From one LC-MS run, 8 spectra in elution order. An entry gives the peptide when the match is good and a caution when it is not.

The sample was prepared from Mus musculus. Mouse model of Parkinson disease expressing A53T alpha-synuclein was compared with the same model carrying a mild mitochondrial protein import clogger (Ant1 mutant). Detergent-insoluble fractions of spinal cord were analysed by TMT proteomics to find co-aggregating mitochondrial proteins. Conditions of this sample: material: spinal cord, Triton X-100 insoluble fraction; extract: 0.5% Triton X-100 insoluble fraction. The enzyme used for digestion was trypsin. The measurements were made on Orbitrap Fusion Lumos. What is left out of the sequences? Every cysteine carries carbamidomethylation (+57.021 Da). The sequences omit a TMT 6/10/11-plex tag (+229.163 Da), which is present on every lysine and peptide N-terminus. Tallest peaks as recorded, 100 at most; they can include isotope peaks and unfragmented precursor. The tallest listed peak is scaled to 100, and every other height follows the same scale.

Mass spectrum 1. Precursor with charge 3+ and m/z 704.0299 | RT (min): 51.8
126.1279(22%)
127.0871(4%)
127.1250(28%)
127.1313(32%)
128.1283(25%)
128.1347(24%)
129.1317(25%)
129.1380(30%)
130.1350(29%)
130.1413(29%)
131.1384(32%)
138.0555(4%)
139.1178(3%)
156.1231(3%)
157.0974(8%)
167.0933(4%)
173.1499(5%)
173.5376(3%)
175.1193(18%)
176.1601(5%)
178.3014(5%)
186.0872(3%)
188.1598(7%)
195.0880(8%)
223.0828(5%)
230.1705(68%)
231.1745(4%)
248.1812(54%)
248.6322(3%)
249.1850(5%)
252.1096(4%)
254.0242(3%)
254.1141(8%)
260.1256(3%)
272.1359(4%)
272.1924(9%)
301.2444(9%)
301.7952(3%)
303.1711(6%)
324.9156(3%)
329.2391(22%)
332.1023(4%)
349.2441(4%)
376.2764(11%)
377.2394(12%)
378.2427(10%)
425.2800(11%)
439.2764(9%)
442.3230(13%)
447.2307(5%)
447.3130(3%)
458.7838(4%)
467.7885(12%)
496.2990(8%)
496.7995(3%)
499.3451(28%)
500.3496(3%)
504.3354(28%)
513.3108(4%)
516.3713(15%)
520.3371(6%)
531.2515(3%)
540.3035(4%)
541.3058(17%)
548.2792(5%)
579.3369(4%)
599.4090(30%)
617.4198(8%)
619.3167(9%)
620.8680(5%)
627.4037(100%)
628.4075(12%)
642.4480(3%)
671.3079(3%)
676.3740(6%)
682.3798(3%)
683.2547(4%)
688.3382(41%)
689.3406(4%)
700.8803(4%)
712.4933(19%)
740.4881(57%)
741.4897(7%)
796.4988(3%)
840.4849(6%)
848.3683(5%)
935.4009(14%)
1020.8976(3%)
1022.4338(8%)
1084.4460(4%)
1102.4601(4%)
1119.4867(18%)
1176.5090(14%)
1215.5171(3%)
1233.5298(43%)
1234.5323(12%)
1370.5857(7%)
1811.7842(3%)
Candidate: VLGQLHGGPSSCS[Dehydrated]ATGTNR (fairly confident, 90%)
Modified residues: dehydration on S13
Monoisotopic mass: 2109.0588 Da
Fragment assignments: 126.1279 -> reporter ion | 127.1250 -> reporter ion | 127.1313 -> reporter ion | 128.1283 -> reporter ion | 128.1347 -> reporter ion | 129.1317 -> reporter ion | 129.1380 -> reporter ion | 130.1350 -> reporter ion | 130.1413 -> reporter ion | 131.1384 -> reporter ion | 167.0933 -> HG-CO internal | 175.1193 -> y1 | 186.0872 -> GQ internal | 195.0880 -> HG internal | 230.1705 -> intact tag | 231.1745 -> intact tag+i | 252.1096 -> HGG internal | 260.1256 -> TGT internal | 272.1359 -> y2-NH3 | 301.2444 -> a1 | 329.2391 -> b1 | 439.2764 -> b6^2 | 442.3230 -> b2 | 447.2307 -> y4 | 458.7838 -> b7-H2O^2 | 467.7885 -> b7^2 | 496.2990 -> b8^2 | 496.7995 -> b8^2+i | 499.3451 -> b3 | 500.3496 -> b3+i | 531.2515 -> y5-NH3 | 548.2792 -> y5 | 579.3369 -> b10-H2O^2 | 599.4090 -> a4 | 619.3167 -> y6 | 627.4037 -> b4 | 628.4075 -> b4+i | 671.3079 -> y7-NH3 | 688.3382 -> y7 | 689.3406 -> y7+i | 712.4933 -> a5 | 740.4881 -> b5 | 741.4897 -> b5+i | 848.3683 -> y8 | 935.4009 -> y9 | 1022.4338 -> y10 | 1102.4601 -> y11-NH3 | 1119.4867 -> y11 | 1176.5090 -> y12 | 1215.5171 -> y13-H2O | 1233.5298 -> y13 | 1234.5323 -> y13+i | 1370.5857 -> y14

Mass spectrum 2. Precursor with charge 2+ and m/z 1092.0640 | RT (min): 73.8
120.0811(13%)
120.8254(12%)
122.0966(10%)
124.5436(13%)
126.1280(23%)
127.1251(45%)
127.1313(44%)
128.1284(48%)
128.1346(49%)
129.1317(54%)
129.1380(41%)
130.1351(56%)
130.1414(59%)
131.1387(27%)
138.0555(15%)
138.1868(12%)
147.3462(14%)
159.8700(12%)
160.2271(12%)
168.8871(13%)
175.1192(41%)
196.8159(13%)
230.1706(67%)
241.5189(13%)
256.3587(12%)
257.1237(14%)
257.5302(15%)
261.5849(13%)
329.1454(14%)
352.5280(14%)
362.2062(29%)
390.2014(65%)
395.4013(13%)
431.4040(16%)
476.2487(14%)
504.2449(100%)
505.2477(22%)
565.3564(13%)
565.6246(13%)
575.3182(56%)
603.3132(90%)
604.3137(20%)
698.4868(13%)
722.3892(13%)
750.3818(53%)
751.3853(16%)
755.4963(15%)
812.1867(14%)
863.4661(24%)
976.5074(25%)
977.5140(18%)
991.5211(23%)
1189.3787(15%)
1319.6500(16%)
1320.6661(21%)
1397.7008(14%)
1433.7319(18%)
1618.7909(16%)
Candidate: CNVFLQQSPSGSSATTLR selected as M+1 (fairly confident, 90%)
Modified residues: only the fixed ones
Monoisotopic mass: 2181.1051 Da
Fragment assignments: 120.0811 -> F immonium | 126.1280 -> reporter ion | 127.1251 -> reporter ion | 127.1313 -> reporter ion | 128.1284 -> reporter ion | 128.1346 -> reporter ion | 129.1317 -> reporter ion | 129.1380 -> reporter ion | 130.1351 -> reporter ion | 130.1414 -> reporter ion | 131.1387 -> reporter ion | 175.1192 -> y1 | 230.1706 -> intact tag | 257.1237 -> QQ internal | 329.1454 -> SPSG internal | 362.2062 -> a1 | 390.2014 -> b1 | 476.2487 -> a2 | 504.2449 -> b2 | 505.2477 -> b2+i | 575.3182 -> a3 | 603.3132 -> b3 | 604.3137 -> b3+i | 722.3892 -> a4 | 750.3818 -> b4 | 751.3853 -> b4+i | 863.4661 -> b5 | 976.5074 -> y10 | 977.5140 -> y10+i | 991.5211 -> b6 | 1319.6500 -> y13

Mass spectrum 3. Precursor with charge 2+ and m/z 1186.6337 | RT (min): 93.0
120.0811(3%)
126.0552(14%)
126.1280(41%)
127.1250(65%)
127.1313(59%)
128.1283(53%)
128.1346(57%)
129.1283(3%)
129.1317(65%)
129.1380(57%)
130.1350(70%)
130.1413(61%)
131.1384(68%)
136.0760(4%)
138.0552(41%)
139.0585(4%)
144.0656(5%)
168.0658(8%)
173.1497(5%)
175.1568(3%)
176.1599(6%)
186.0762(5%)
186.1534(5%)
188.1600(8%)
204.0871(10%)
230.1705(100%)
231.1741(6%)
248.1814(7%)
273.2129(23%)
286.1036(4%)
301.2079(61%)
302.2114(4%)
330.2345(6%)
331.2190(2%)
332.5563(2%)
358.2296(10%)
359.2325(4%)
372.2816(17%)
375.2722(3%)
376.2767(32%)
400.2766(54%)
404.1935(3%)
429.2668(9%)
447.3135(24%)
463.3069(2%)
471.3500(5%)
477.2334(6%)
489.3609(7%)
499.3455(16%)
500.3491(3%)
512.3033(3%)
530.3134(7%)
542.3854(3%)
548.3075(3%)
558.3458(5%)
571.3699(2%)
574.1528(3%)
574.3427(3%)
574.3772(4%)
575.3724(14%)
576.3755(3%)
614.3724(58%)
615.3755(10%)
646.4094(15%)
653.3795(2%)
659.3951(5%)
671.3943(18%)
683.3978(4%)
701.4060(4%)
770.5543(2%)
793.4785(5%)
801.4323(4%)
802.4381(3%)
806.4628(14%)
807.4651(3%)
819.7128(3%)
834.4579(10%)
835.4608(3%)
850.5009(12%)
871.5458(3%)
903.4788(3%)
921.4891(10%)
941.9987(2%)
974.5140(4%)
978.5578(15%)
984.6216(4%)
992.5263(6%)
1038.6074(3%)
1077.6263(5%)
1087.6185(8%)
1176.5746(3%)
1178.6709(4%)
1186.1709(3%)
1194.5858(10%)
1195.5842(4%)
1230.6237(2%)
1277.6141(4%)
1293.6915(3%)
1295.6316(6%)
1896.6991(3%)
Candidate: AVVN[Deamidated]GYSASDTVGAGFAQAK (confident, 99%)
Modified residues: deamidation on N4
Monoisotopic mass: 2371.2425 Da
Fragment assignments: 120.0811 -> F immonium | 126.1280 -> reporter ion | 127.1250 -> reporter ion | 127.1313 -> reporter ion | 128.1283 -> reporter ion | 128.1346 -> reporter ion | 129.1283 -> reporter ion | 129.1317 -> reporter ion | 129.1380 -> reporter ion | 130.1350 -> reporter ion | 130.1413 -> reporter ion | 131.1384 -> reporter ion | 136.0760 -> Y immonium | 230.1705 -> intact tag | 231.1741 -> intact tag+i | 273.2129 -> a1 | 301.2079 -> b1 | 302.2114 -> b1+i | 372.2816 -> a2 | 376.2767 -> y1 | 400.2766 -> b2 | 404.1935 -> GFAQ internal | 447.3135 -> y2 | 471.3500 -> a3 | 499.3455 -> b3 | 500.3491 -> b3+i | 558.3458 -> y3-NH3 | 575.3724 -> y3 | 576.3755 -> y3+i | 614.3724 -> b4 | 615.3755 -> b4+i | 646.4094 -> y4 | 653.3795 -> b5-H2O | 671.3943 -> b5 | 793.4785 -> y5 | 806.4628 -> a6 | 807.4651 -> a6+i | 834.4579 -> b6 | 835.4608 -> b6+i | 850.5009 -> y6 | 903.4788 -> b7-H2O | 921.4891 -> b7 | 974.5140 -> b8-H2O | 978.5578 -> y8 | 992.5263 -> b8 | 1077.6263 -> y9 | 1176.5746 -> b10-H2O | 1178.6709 -> y10 | 1194.5858 -> b10 | 1195.5842 -> b10+i | 1277.6141 -> b11-H2O | 1293.6915 -> y11 | 1295.6316 -> b11

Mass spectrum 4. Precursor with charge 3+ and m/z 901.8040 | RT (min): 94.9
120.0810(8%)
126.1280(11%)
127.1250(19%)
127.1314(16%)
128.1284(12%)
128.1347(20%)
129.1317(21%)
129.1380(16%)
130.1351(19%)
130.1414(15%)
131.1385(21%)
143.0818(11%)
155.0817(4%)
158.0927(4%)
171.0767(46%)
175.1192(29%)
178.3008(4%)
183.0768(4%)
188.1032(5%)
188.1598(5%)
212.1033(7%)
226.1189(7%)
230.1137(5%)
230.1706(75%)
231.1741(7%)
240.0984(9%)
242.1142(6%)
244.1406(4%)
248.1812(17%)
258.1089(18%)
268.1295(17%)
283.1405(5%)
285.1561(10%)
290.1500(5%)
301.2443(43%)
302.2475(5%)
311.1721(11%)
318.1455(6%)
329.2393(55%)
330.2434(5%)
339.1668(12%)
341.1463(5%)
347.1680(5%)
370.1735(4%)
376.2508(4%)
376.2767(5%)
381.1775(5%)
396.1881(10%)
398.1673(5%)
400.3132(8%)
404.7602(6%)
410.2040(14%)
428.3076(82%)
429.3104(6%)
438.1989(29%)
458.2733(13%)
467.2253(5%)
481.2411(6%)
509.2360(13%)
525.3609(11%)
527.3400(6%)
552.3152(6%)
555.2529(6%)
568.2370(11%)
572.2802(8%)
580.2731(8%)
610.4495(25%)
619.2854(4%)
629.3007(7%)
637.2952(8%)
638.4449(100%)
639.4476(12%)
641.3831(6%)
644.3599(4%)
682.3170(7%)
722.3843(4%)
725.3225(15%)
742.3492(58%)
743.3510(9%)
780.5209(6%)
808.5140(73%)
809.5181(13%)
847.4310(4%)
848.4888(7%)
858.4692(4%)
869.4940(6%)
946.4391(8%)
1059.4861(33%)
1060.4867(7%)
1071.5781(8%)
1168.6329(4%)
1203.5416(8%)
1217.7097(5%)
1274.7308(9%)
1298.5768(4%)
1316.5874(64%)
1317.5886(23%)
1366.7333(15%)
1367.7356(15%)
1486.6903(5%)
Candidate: VVPLP[Oxidation]GPP[Oxidation]GAAGLP[Oxidation]GSP[Oxidation]GFP[Oxidation]GPQGDR (leaning, 70%); or another sequence or form (doubtful, 30%)
Fragment assignments: 120.0810 -> F immonium | 126.1280 -> reporter ion | 127.1250 -> reporter ion | 127.1314 -> reporter ion | 128.1284 -> reporter ion | 128.1347 -> reporter ion | 129.1317 -> reporter ion | 129.1380 -> reporter ion | 130.1351 -> reporter ion | 130.1414 -> reporter ion | 131.1385 -> reporter ion | 143.0818 -> AA internal | 155.0817 -> GP internal | 158.0927 -> y1-NH3 | 171.0767 -> P[Oxidation]G internal | 175.1192 -> y1 | 226.1189 -> PQ internal | 230.1706 -> intact tag | 231.1741 -> intact tag+i | 240.0984 -> P[Oxidation]GS-H2O internal | 242.1142 -> P[Oxidation]GA internal | 258.1089 -> P[Oxidation]GS internal | 268.1295 -> P[Oxidation]GP internal | 283.1405 -> GPQ internal | 290.1500 -> y2 | 301.2443 -> a1 | 302.2475 -> a1+i | 318.1455 -> P[Oxidation]GF internal | 329.2393 -> b1 | 330.2434 -> b1+i | 339.1668 -> PP[Oxidation]GA internal | 347.1680 -> y3 | 370.1735 -> P[Oxidation]GAAG internal | 381.1775 -> P[Oxidation]GPP[Oxidation] internal | 396.1881 -> P[Oxidation]GPQ internal | 398.1673 -> PQGD internal | 400.3132 -> a2 | 410.2040 -> PP[Oxidation]GAA internal | 428.3076 -> b2 | 429.3104 -> b2+i | 438.1989 -> P[Oxidation]GPP[Oxidation]G internal | 467.2253 -> PP[Oxidation]GAAG internal | 509.2360 -> P[Oxidation]GPP[Oxidation]GA internal | 525.3609 -> b3 | 555.2529 -> y5-NH3 | 568.2370 -> P[Oxidation]GPQGD internal | 572.2802 -> y5 | 610.4495 -> a4 | 629.3007 -> y6 | 638.4449 -> b4 | 639.4476 -> b4+i | 725.3225 -> y7-NH3 | 742.3492 -> y7 | 743.3510 -> y7+i | 780.5209 -> a6 | 808.5140 -> b6 | 809.5181 -> b6+i | 946.4391 -> y9 | 1059.4861 -> y10 | 1060.4867 -> y10+i | 1203.5416 -> y12 | 1217.7097 -> b11 | 1274.7308 -> b12 | 1298.5768 -> y13-H2O | 1316.5874 -> y13 | 1317.5886 -> y13+i | 1486.6903 -> y15

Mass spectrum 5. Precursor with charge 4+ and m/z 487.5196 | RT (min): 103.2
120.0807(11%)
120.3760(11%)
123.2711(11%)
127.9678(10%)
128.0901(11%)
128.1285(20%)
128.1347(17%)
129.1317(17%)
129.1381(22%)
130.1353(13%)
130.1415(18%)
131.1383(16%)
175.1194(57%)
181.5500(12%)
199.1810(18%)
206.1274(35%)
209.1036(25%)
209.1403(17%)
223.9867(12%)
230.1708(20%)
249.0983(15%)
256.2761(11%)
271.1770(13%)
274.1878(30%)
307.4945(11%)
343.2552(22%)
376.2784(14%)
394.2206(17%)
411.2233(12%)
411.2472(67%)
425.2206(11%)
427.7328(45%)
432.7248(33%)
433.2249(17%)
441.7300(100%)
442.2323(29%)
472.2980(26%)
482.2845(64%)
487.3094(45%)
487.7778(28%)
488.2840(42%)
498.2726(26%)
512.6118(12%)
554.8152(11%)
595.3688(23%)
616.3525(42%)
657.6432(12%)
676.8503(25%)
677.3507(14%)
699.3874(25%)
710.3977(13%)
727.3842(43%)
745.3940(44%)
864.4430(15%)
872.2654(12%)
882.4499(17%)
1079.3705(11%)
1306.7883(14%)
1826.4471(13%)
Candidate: no peptide assigned

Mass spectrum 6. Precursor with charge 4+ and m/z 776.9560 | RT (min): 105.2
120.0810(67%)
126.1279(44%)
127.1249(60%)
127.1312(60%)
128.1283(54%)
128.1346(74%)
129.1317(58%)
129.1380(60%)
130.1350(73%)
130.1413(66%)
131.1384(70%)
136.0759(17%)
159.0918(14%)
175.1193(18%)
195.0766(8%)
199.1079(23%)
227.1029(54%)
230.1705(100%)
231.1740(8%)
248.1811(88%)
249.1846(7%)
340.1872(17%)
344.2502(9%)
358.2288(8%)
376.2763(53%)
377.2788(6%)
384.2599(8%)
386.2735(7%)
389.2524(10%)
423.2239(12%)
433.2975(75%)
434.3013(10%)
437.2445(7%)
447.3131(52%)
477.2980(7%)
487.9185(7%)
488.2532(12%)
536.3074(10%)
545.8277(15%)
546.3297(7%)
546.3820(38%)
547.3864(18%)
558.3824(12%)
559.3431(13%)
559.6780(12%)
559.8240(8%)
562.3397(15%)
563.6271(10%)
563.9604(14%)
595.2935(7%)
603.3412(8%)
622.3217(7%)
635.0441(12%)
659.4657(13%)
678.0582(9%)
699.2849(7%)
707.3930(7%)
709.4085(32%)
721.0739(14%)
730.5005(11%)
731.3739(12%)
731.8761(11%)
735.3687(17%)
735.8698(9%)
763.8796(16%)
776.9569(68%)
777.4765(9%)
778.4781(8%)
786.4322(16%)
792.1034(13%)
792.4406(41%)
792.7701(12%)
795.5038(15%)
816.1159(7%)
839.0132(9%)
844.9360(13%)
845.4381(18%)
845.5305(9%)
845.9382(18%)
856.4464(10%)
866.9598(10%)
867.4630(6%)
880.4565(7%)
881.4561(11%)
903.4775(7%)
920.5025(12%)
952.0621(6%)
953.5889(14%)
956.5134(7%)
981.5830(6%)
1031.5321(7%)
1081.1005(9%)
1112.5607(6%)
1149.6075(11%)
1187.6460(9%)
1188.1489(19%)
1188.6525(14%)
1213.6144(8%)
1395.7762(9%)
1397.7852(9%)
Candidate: RPIAQWHSLKPEEEVDALLGK selected as M+1 (confident, 99%)
Modified residues: only the fixed ones
Monoisotopic mass: 3102.7798 Da
Fragment assignments: 126.1279 -> reporter ion | 127.1249 -> reporter ion | 127.1312 -> reporter ion | 128.1283 -> reporter ion | 128.1346 -> reporter ion | 129.1317 -> reporter ion | 129.1380 -> reporter ion | 130.1350 -> reporter ion | 130.1413 -> reporter ion | 131.1384 -> reporter ion | 159.0918 -> W immonium | 230.1705 -> intact tag | 231.1740 -> intact tag+i | 376.2763 -> y1 | 377.2788 -> y1+i | 386.2735 -> b1 | 389.2524 -> b5-H2O^2 | 433.2975 -> y2 | 434.3013 -> y2+i | 546.3820 -> y3 | 547.3864 -> y3+i | 558.3824 -> SLK internal | 559.3431 -> b10^3 | 559.6780 -> b10^3+i | 559.8240 -> b7^2 | 603.3412 -> b8^2 | 659.4657 -> y4 | 699.2849 -> PEEEVD internal | 730.5005 -> y5 | 792.1034 -> b16^3 | 792.4406 -> b16^3+i | 792.7701 -> b16^3+2i | 795.5038 -> b5 | 845.5305 -> y6 | 953.5889 -> a6 | 981.5830 -> b6 | 1187.6460 -> b16^2 | 1188.1489 -> b16^2+i | 1188.6525 -> b16^2+2i

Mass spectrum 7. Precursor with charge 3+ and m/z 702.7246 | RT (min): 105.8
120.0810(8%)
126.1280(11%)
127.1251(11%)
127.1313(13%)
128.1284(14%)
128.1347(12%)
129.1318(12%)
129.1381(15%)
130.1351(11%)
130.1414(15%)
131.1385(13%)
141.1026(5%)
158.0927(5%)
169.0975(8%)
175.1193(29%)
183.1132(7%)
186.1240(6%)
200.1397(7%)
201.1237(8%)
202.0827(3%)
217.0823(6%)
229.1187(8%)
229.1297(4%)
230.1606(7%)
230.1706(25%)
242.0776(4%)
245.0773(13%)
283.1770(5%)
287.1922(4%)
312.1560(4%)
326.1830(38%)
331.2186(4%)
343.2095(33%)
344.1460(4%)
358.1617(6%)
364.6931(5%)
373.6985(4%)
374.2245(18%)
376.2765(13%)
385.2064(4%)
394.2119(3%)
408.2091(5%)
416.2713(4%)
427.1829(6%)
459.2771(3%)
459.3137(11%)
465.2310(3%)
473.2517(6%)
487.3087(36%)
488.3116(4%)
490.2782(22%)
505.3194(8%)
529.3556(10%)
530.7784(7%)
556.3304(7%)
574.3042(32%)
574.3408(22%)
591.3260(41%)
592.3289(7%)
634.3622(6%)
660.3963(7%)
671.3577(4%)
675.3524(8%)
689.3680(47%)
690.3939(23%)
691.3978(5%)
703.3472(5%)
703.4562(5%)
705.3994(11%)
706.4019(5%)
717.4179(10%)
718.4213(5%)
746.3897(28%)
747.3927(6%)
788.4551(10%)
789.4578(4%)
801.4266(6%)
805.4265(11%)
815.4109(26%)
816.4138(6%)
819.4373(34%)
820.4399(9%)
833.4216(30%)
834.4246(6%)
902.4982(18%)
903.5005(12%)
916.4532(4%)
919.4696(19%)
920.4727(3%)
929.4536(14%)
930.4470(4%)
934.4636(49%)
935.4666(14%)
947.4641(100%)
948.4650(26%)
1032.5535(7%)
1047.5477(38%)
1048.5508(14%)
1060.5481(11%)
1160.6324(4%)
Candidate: SVLMGANIASEVAEEK (fairly confident, 90%)
Modified residues: only the fixed ones
Monoisotopic mass: 2105.1444 Da
Fragment assignments: 126.1280 -> reporter ion | 127.1251 -> reporter ion | 127.1313 -> reporter ion | 128.1284 -> reporter ion | 128.1347 -> reporter ion | 129.1318 -> reporter ion | 129.1381 -> reporter ion | 130.1351 -> reporter ion | 130.1414 -> reporter ion | 131.1385 -> reporter ion | 230.1706 -> intact tag | 376.2765 -> y1 | 416.2713 -> b2 | 487.3087 -> y2-H2O | 488.3116 -> y2-H2O+i | 505.3194 -> y2 | 529.3556 -> b3 | 634.3622 -> y3 | 660.3963 -> b4 | 705.3994 -> y4 | 706.4019 -> y4+i | 717.4179 -> b5 | 718.4213 -> b5+i | 788.4551 -> b6 | 789.4578 -> b6+i | 902.4982 -> b7 | 903.5005 -> b7+i

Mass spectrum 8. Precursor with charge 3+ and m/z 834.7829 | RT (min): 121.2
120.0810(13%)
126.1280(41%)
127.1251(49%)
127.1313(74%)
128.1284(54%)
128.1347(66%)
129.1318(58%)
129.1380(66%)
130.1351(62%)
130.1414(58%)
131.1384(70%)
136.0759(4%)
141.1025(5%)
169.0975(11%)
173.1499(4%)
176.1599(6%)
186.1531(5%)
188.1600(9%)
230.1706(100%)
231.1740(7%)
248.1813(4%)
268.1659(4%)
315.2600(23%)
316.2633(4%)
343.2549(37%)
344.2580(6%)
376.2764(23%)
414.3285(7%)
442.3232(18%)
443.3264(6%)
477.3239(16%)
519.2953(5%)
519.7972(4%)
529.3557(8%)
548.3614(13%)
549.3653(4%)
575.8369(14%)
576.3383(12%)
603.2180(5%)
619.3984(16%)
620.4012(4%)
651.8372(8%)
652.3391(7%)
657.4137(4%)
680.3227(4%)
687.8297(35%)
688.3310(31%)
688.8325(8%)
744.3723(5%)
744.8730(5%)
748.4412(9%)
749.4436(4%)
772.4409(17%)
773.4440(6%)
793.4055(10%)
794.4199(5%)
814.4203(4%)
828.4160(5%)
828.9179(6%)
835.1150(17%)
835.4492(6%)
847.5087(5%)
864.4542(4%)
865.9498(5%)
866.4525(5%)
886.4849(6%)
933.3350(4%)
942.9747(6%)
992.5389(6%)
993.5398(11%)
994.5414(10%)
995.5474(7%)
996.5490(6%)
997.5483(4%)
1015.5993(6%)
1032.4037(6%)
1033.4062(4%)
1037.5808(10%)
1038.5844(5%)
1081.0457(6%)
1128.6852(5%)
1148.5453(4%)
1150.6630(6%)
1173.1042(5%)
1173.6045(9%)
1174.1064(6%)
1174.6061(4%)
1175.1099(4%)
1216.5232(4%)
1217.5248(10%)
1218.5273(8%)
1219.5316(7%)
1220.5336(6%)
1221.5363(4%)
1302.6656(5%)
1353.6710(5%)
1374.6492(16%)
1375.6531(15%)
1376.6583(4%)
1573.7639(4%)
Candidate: unidentified